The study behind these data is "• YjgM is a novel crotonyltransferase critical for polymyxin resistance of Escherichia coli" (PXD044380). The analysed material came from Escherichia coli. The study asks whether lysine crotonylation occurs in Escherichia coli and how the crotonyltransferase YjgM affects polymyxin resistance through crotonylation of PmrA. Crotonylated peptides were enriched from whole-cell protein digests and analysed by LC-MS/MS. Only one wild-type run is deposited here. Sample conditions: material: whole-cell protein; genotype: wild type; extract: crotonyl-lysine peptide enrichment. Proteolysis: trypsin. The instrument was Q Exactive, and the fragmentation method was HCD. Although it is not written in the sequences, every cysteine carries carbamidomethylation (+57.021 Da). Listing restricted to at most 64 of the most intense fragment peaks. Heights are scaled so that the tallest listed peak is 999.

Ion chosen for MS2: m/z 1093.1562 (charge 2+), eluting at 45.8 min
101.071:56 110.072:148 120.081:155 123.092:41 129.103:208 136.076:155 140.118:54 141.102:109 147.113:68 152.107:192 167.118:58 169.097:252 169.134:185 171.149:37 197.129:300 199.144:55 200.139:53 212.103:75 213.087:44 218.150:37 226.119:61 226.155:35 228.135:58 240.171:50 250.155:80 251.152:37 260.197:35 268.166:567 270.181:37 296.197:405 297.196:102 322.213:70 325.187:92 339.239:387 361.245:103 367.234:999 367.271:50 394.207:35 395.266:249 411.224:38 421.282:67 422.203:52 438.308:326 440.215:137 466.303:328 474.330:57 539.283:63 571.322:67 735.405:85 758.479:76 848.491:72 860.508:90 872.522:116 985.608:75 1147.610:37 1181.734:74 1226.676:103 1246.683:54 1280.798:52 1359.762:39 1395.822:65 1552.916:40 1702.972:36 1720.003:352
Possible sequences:
1. APVVVPAGVDVK[+68.0262]INGQVITIK | 99%
Modified residues: crotonylation on K12
Calculated monoisotopic mass: 2184.2882 Da
Bonds covered: 14 of 20
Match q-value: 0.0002
Order taken from the database: A1-P2, P6-V9, G15-V17
Matched peaks: 367.23 b4, 268.17 b3, 296.20 internal-VK[+68.0262], 339.24 a4, 1720.00 y16, 466.30 b5, 438.31 a5, 197.13 internal-PV, 169.10 b2, 395.27 internal-PVVV, 129.10 y1-H2O, 169.13 internal-PV-CO, 440.22 internal-PAGVD, 872.52 y8, 141.10 a2, 361.25 y3, 325.19 internal-VPAG, 860.51 y16²⁺, 250.16 b3-H2O, 758.48 y7, 985.61 y9, 1181.73 y10, 147.11 y1, 1395.82 y12, 539.28 internal-PAGVDV, 226.12 internal-PAG, 228.14 internal-IN, 474.33 y4, 101.07 Q immonium, 199.14 internal-VV, 200.14 internal-IN-CO, 1280.80 y11, 240.17 a3, 411.22 internal-DVK[+68.0262], 171.15 internal-VV-CO, 1702.97 y16-NH3, 260.20 y2